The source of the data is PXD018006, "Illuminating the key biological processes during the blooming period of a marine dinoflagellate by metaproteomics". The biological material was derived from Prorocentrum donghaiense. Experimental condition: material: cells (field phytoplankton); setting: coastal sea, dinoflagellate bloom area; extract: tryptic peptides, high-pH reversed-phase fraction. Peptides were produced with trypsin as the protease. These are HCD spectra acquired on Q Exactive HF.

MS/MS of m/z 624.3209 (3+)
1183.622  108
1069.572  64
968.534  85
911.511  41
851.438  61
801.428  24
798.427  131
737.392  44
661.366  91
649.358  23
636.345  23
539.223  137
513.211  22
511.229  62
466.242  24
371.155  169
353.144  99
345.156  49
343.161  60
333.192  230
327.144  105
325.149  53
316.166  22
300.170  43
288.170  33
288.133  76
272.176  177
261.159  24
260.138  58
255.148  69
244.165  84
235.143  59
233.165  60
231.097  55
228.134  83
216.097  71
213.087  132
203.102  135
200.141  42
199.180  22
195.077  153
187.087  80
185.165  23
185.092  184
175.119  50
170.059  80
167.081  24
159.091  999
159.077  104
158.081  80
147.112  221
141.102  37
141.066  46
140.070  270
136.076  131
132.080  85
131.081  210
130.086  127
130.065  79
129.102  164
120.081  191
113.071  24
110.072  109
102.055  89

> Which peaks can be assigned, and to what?
ion	m/z
y1	147.112
y2	333.192
y5	661.366
y6	798.427
y7	911.511
y8	968.534
y9	1069.572
y10	1183.622
b2	231.097
y1-H2O	129.102
y1-NH3	130.086
y2-NH3	316.166
b2-H2O	213.087
b4-H2O	371.155
a1	102.055
a2	203.102
internal-TG-CO	131.081
internal-TG-H2O	141.066
internal-TG	159.077
internal-IN-CO	200.141
internal-NT	216.097
internal-IN	228.134
internal-TW-CO	260.138
internal-WI-CO	272.176
internal-TW	288.133
internal-WI	300.170
internal-GTW-H2O	327.144
internal-GTW	345.156
internal-HTQV	466.242
imm(H)	110.072
imm(W)	159.091

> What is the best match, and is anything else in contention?
ETGTWINTGLHTQVWK [firm]